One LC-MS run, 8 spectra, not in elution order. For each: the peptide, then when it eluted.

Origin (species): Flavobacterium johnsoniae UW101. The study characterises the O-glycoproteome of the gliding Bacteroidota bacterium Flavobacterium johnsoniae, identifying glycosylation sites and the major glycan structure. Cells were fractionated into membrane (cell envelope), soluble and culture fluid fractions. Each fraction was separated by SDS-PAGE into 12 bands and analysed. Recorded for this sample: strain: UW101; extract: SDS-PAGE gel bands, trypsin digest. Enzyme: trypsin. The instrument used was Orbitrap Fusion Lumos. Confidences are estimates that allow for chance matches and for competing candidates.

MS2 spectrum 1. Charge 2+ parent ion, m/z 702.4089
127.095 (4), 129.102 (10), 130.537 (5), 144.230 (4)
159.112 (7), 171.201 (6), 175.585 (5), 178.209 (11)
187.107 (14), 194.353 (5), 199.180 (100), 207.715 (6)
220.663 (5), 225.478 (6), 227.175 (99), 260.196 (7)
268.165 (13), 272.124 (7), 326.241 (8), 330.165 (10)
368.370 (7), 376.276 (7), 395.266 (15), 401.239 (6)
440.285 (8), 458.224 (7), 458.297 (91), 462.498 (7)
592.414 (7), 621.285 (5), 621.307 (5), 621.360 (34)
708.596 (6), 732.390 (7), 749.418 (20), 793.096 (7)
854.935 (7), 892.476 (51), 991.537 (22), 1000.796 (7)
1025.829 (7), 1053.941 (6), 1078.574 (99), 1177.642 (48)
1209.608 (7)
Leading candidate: LLVSVE(+14.02)QYPTLK
ID confidence: 90%
Assigned peaks: 129.10 y(1)-H2O | 159.11 int(VS-CO) | 187.11 int(VS) | 199.18 a(2) | 227.18 b(2) | 260.20 y(2) | 272.12 int(E(+14.02)Q) | 326.24 b(3) | 330.17 int(SVE(+14.02)) | 395.27 b(4)-H2O | 440.29 y(4)-H2O | 458.22 int(SVE(+14.02)Q) | 458.30 y(4) | 621.36 y(5) | 732.39 y(6)-NH3 | 749.42 y(6) | 892.48 y(7) | 991.54 y(8) | 1078.57 y(9) | 1177.64 y(10)
Elution time: 42.6 minutes

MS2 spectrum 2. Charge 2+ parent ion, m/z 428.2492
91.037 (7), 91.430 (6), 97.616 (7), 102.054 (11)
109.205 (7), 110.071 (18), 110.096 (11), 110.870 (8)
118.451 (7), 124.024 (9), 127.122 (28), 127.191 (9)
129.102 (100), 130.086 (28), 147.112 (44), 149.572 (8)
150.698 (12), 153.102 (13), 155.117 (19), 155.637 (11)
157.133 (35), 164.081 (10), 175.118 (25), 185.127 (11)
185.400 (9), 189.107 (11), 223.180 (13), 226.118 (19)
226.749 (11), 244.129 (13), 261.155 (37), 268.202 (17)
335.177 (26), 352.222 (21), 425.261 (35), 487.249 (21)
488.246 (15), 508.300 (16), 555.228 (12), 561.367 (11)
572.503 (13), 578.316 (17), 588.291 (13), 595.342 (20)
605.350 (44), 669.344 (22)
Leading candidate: (+26.02)-KLTPENK
ID confidence: 90%
Assigned peaks: 102.05 E immonium | 127.12 a(1) | 129.10 y(1)-H2O | 130.09 y(1)-NH3 | 147.11 y(1) | 155.12 b(1) | 244.13 y(4)++ | 261.16 y(2) | 268.20 b(2) | 352.22 b(3)-NH3 | 487.25 y(4) | 578.32 b(5)-NH3 | 588.29 y(5) | 595.34 b(5)
Elution time: 21.8 minutes

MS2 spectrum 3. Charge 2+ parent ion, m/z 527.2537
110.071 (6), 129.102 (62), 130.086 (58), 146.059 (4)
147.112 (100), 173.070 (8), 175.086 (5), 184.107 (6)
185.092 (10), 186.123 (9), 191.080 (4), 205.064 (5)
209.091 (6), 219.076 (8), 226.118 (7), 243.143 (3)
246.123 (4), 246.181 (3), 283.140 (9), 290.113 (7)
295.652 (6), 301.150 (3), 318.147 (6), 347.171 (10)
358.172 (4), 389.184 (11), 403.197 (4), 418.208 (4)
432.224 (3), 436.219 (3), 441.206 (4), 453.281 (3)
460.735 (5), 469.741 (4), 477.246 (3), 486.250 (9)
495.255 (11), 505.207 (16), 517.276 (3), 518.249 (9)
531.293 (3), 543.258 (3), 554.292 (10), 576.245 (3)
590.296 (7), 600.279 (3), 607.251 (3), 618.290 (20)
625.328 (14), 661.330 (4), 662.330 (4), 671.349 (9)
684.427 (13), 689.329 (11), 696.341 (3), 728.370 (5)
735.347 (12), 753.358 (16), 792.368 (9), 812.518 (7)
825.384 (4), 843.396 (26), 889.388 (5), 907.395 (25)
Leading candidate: DGKGM(+15.99)IAW(+31.99)K
ID confidence: 90%
Assigned peaks: 129.10 y(1)-H2O | 130.09 y(1)-NH3 | 147.11 y(1) | 186.12 int(GK) | 205.06 int(GM(+15.99)) | 243.14 int(GKG) | 283.14 b(3)-H2O | 290.11 int(AW(+31.99)) | 301.15 b(3) | 318.15 int(GM(+15.99)I) | 347.17 y(2)-H2O | 358.17 b(4) | 389.18 int(GM(+15.99)IA) | 403.20 int(IAW(+31.99)) | 418.21 y(3)-H2O | 436.22 y(3) | 441.21 b(5)-CH4SO | 469.74 y(8)++ | 495.26 precursor-CH4SO++ | 505.21 b(5) | 518.25 precursor-H2O++ | 531.29 y(4)-H2O | 554.29 b(6)-CH4SO | 590.30 a(6) | 600.28 b(6)-H2O | 618.29 b(6) | 625.33 b(7)-CH4SO | 661.33 a(7) | 689.33 b(7) | 696.34 y(5) | 753.36 y(6) | 843.40 b(8)-CH4SO | 889.39 b(8)-H2O | 907.40 b(8)
Elution time: 19.8 minutes

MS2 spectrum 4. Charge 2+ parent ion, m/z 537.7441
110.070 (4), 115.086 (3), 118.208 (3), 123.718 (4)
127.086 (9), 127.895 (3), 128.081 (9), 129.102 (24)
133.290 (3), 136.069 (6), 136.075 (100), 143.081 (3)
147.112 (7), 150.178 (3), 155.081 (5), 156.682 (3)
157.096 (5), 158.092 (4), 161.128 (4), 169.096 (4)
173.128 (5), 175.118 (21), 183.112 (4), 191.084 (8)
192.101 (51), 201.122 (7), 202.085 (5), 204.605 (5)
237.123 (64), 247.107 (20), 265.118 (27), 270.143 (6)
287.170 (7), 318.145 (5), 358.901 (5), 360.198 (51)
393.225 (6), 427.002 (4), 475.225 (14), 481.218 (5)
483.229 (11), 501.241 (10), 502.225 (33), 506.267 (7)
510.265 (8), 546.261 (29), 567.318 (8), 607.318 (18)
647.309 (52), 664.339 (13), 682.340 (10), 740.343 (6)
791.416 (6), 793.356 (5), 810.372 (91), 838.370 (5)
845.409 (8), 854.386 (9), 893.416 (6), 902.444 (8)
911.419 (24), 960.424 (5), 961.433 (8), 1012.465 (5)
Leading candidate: YTYTADGQR
ID confidence: 99%
Assigned peaks: 136.08 Y immonium | 158.09 y(1)-NH3 | 175.12 y(1) | 237.12 a(2) | 247.11 b(2)-H2O | 265.12 b(2) | 360.20 y(3) | 475.23 y(4) | 546.26 y(5) | 647.31 y(6) | 810.37 y(7) | 893.42 y(8)-H2O | 911.42 y(8)
Elution time: 22.2 minutes

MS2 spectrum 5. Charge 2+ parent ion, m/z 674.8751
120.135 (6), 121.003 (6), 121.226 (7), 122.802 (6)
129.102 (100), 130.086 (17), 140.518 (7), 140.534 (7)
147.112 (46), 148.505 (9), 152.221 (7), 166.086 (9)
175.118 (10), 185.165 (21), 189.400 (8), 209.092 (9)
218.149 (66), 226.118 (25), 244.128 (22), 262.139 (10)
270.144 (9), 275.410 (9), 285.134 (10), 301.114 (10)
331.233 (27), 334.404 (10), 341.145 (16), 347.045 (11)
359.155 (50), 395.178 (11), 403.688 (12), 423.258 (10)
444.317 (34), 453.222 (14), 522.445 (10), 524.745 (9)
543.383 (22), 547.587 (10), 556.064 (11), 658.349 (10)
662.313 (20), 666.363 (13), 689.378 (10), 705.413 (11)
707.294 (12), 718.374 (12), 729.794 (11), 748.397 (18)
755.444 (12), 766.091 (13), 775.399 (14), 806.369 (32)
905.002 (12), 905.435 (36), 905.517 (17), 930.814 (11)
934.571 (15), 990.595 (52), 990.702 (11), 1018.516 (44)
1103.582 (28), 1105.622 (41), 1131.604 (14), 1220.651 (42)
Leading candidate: KDN(+0.98)GYQVVLLAK
ID confidence: 99%
Assigned peaks: 129.10 y(1)-H2O | 130.09 y(1)-NH3 | 147.11 y(1) | 218.15 y(2) | 226.12 b(2)-H2O | 244.13 b(2) | 331.23 y(3) | 341.15 b(3)-H2O | 359.16 b(3) | 395.18 b(7)-NH3++ | 403.69 b(7)++ | 444.32 y(4) | 453.22 b(8)++ | 543.38 y(5) | 666.36 precursor-NH3++ | 707.29 b(6) | 806.37 b(7) | 905.44 b(8) | 990.60 y(9) | 1018.52 b(9) | 1105.62 y(10) | 1131.60 b(10) | 1220.65 y(11)
Elution time: 34.7 minutes

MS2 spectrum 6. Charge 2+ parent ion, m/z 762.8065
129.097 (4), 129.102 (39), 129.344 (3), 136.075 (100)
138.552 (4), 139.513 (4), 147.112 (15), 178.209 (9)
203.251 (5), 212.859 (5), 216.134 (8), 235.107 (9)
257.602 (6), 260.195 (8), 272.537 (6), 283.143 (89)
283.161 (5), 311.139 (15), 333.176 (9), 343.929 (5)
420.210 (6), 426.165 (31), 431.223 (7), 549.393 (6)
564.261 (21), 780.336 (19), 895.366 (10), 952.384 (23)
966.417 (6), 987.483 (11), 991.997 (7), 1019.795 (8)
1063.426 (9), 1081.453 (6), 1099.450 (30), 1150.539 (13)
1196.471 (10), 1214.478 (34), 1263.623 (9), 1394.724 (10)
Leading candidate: YFDFGDSESGSKAD
ID confidence: 99%
Assigned peaks: 136.08 Y immonium | 216.13 int(SK) | 283.14 a(2) | 311.14 b(2) | 333.18 y(3) | 420.21 y(4) | 426.17 b(3) | 564.26 y(6) | 780.34 y(8) | 895.37 y(9) | 952.38 y(10) | 1099.45 y(11) | 1196.47 y(12)-H2O | 1214.48 y(12)
Elution time: 35.8 minutes

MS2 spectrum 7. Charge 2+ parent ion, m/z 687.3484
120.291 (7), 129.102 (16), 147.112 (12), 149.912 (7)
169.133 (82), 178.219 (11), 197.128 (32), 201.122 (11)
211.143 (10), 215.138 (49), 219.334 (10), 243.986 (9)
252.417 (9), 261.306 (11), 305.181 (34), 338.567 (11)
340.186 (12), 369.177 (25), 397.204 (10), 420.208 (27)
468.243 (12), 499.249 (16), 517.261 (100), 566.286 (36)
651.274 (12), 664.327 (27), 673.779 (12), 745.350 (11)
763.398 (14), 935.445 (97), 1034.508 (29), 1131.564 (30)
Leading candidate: ELPVGDVFPN(+0.98)GTK
ID confidence: 99%
Assigned peaks: 129.10 y(1)-H2O | 147.11 y(1) | 169.13 int(PV-CO) | 197.13 int(PV) | 211.14 int(LP) | 215.14 a(2) | 305.18 y(3) | 340.19 b(3) | 369.18 int(PVGD) | 420.21 y(4) | 468.24 int(PVGDV) | 499.25 y(5)-H2O | 517.26 y(5) | 566.29 y(11)++ | 664.33 y(6) | 763.40 y(7) | 935.45 y(9) | 1034.51 y(10) | 1131.56 y(11)
Elution time: 42.4 minutes

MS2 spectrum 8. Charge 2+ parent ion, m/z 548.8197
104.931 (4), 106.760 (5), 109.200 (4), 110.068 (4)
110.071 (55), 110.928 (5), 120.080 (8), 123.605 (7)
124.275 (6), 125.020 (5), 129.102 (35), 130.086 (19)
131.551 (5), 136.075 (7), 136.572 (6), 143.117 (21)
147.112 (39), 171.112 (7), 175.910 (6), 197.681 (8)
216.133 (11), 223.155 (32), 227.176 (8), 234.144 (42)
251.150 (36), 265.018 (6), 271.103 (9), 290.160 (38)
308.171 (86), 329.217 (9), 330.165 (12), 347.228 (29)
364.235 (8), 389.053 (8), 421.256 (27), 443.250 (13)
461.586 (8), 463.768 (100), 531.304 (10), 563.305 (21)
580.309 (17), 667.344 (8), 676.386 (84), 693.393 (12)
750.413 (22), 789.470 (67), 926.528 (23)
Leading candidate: AVHIITDLSK
ID confidence: 99%
Assigned peaks: 110.07 H immonium | 129.10 y(1)-H2O | 130.09 y(1)-NH3 | 143.12 a(2) | 147.11 y(1) | 171.11 b(2) | 216.13 y(2)-H2O | 223.16 int(HI-CO) | 227.18 int(II) | 234.14 y(2) | 251.15 int(HI) | 290.16 b(3)-H2O | 308.17 b(3) | 329.22 y(3)-H2O | 330.17 int(ITD) | 347.23 y(3) | 364.24 int(HII) | 421.26 b(4) | 443.25 int(IITD) | 463.77 y(8)++ | 563.31 y(5) | 676.39 y(6) | 750.41 b(7) | 789.47 y(7) | 926.53 y(8)
Elution time: 29.5 minutes